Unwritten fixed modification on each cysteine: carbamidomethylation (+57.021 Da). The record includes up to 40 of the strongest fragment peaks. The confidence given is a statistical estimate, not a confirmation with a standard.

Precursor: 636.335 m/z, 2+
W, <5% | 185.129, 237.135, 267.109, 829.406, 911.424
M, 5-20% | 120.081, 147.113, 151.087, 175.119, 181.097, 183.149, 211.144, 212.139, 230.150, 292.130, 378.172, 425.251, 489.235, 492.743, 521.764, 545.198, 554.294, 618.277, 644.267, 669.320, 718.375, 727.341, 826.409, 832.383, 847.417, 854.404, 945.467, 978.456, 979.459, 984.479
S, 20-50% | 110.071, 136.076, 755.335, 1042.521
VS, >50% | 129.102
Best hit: KTPLYDEHVGL
Confidence in the match: almost certain, 99%
Elemental formula: C58H90N14O18
Matched intensity: 49%
Backbone bonds with an ion: 7 of 10
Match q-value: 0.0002
Peptide ends: one end was not made by the enzyme
Order not shown by the fragments: K1-T2, V9-L11
Identified fragments: 425.251 y4, 554.294 y5, 669.320 y6, 832.383 y7, 945.467 y8, 1042.521 y9, 521.764 y9++, 230.150 b2, 718.375 b6, 847.417 b7, 984.479 b8, 492.743 b8++, 212.139 b2-H2O, 829.406 b7-H2O, 489.235 internal-PLYD, 545.198 internal-YDEH, 618.277 internal-PLYDE, 755.335 internal-PLYDEH, 110.071 H immonium, 136.076 Y immonium

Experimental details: Protein digestion was performed with trypsin. Fragmentation was carried out by HCD, with Orbitrap Exploris 480 as the instrument.